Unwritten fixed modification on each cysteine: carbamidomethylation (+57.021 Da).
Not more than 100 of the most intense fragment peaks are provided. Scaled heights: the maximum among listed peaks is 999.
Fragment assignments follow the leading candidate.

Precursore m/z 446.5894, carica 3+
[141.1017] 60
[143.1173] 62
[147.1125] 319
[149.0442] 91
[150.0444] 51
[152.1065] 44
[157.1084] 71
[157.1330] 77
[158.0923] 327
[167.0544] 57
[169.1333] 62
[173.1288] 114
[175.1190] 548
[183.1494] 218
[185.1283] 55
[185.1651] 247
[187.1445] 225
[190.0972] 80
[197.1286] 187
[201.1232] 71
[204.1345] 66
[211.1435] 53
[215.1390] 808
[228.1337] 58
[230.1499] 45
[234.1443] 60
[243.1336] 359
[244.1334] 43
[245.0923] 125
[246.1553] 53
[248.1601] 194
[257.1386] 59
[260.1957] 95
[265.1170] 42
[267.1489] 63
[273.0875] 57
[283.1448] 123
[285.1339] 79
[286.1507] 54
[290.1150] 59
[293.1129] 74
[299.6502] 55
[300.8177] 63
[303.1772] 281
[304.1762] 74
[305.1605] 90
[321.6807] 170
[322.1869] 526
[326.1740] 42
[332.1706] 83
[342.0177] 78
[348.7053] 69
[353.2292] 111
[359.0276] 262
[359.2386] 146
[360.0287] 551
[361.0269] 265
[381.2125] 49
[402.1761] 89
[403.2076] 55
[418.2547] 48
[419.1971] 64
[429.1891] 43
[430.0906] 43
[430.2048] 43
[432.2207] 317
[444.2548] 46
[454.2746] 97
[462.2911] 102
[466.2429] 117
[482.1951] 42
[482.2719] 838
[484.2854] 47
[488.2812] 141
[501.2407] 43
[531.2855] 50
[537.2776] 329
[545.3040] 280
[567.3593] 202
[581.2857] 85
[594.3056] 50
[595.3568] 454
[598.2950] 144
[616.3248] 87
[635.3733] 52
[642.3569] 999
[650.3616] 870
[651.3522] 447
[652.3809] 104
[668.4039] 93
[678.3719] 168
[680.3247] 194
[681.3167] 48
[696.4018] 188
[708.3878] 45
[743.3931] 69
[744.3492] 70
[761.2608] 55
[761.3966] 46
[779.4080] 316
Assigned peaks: 157.1084 -> y1-H2O | 158.0923 -> y1-NH3 | 175.1190 -> y1 | 286.1507 -> y2-NH3 | 303.1772 -> y2 | 321.6807 -> y5^2 | 348.7053 -> b6^2 | 353.2292 -> b3 | 432.2207 -> y3 | 454.2746 -> a4 | 482.2719 -> b4 | 545.3040 -> y4 | 567.3593 -> a5 | 595.3568 -> b5 | 642.3569 -> y5 | 668.4039 -> a6 | 696.4018 -> b6
Peptide call: RPVEITPLEQR 99%
Theoretical neutral mass: 1336.7463 Da; Intensity explained: 32%; Bonds covered: 8 of 10; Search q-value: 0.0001; Order not shown by the fragments: R1-V3

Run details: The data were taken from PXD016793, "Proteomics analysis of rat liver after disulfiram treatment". Species: Rattus norvegicus. Enzymatic digestion was performed using trypsin. Setup: Q Exactive, HCD.